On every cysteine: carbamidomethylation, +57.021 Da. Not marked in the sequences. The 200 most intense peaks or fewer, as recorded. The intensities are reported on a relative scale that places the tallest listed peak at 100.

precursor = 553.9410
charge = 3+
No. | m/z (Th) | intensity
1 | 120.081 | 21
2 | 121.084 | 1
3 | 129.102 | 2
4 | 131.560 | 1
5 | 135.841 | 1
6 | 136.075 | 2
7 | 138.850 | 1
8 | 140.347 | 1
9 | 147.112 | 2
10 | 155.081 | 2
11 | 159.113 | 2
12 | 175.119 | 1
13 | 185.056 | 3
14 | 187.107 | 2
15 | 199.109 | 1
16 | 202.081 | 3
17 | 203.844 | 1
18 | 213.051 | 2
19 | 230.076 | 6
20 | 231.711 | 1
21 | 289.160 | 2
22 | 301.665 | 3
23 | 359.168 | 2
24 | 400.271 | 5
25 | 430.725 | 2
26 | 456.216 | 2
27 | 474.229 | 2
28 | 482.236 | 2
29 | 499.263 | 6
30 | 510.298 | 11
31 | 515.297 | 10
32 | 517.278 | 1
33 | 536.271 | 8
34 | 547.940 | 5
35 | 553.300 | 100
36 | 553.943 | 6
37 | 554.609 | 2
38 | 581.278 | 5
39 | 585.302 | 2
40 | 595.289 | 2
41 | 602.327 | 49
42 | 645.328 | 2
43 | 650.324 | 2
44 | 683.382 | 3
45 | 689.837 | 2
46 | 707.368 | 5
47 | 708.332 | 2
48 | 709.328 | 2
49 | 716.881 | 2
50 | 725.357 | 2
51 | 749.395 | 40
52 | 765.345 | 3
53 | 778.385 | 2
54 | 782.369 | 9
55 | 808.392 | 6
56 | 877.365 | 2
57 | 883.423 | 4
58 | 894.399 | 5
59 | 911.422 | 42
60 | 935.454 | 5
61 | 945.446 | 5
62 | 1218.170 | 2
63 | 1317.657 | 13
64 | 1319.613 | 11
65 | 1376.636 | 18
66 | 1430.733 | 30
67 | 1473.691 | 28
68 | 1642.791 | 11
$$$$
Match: DNLRPEGEFSDRPK
Probability: 99%
Mods: none
Calculated mass: 1658.8012 Da
Protein: Titin isoform X1 (LOC113495447, A0A7E5VNR1)
Position in protein: 3542-3555
Taxon: Trichoplusia ni
Fragment matches:
m/z 147.112: y1
m/z 400.271: y3
m/z 515.297: y4
m/z 602.327: y5
m/z 301.665: y5++
m/z 749.395: y6
m/z 935.454: y8
m/z 581.278: y10++
m/z 1317.657: y11
m/z 1430.733: y12
m/z 230.076: b2
m/z 499.263: b4
m/z 725.357: b6
m/z 782.369: b7
m/z 911.422: b8
m/z 456.216: b8++
m/z 129.102: y1-H2O
m/z 585.302: y5-NH3
m/z 430.725: y7-H2O++
m/z 650.324: y11-H2O++
m/z 707.368: y12-NH3++
m/z 213.051: b2-NH3
m/z 482.236: b4-NH3
m/z 708.332: b6-NH3
m/z 765.345: b7-NH3
m/z 894.399: b8-NH3
m/z 202.081: a2
m/z 883.423: a8
m/z 547.940: p-H2O+++
m/z 553.943: p+++
m/z 359.168: int SDR
m/z 120.081: imm F
m/z 121.084: imm F isotope

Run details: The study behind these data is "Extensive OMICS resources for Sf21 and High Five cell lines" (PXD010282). The study covers Spodoptera frugiperda and Trichoplusia ni. Sample conditions: strain: High Five; material: cells; extract: tryptic peptides, high pH reversed-phase prefractionated; method: MaxQuant Andromeda peak list, HCD FTMS. Digest: trypsin. Note that fragments of known charge are reported as if singly charged.